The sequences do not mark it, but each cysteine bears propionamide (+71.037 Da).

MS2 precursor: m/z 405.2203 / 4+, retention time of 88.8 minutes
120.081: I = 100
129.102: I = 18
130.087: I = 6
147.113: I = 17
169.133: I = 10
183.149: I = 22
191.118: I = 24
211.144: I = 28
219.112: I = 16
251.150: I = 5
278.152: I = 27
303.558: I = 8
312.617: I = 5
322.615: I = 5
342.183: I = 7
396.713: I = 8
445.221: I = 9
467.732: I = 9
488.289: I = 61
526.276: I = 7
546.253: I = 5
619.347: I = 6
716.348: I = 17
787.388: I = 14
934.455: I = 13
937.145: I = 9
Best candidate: FAGLHFFNPVPLMK
Conf.: strong, 90%
Modifications: none; Calculated monoisotopic mass: 1616.8537 Da; Intensity explained: 79%; Bonds covered: 6 of 13; Measured neutral mass: 1616.852 Da; Residues the ladder does not order: F1-A2, G3-H5, F6-N8, P9-V10, P11-L12
Peak annotations: 120.081 (Imm-F), 488.289 (y4), 211.144 (int(PL)), 278.152 (y2), 191.118 (a2), 183.149 (int(PL-CO)), 129.102 (y1-H2O), 147.113 (y1), 219.112 (b2), 934.455 (b8), 467.732 (b8 2+), 526.276 (b5), 342.183 (int(PLM)), 130.087 (y1-NH3), 251.150 (int(LH))

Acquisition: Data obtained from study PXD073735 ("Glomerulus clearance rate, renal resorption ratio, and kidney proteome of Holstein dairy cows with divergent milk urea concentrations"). The sample originates from Bos taurus. Conditions of this sample: strain: German Holstein; material: kidney cortex and medulla; medium: total mixed ration, 15% crude protein. Digested with trypsin. MS/MS acquired on Q Exactive HF.